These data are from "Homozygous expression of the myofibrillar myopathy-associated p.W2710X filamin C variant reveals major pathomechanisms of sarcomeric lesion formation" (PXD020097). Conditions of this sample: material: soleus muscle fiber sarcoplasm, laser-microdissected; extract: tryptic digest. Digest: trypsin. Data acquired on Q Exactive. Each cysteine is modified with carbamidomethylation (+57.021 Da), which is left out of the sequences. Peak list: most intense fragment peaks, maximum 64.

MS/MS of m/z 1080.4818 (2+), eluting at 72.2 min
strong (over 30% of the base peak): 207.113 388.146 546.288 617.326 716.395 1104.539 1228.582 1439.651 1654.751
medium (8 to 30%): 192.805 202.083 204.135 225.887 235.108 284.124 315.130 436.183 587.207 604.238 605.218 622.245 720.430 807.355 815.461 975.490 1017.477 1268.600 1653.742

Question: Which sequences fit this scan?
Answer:
1. SFNSADVGDYECVVANEVGK [confident]

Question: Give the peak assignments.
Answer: 202.083 [int(NS)]; 204.135 [y2]; 207.113 [a2]; 235.108 [b2]; 315.130 [int(ANE)]; 388.146 [int(NSAD)]; 436.183 [b4]; 546.288 [y5]; 604.238 [b6-H2O]; 605.218 [b6-NH3]; 617.326 [y6]; 622.245 [b6]; 716.395 [y7]; 815.461 [y8]; 975.490 [y9]; 1104.539 [y10]; 1439.651 [y13]; 1653.742 [y15]; 1654.751 [y15 isotope]

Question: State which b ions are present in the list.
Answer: b2, b4 and b6.

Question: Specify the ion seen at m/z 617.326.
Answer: What appears at m/z 617.326 is y6, namely the last 6 residues (ANEVGK), charge 1+.

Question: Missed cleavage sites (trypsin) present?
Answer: The peptide contains none.

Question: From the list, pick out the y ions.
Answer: y2, y5, y6, y7, y8, y9, y10, y13 and y15.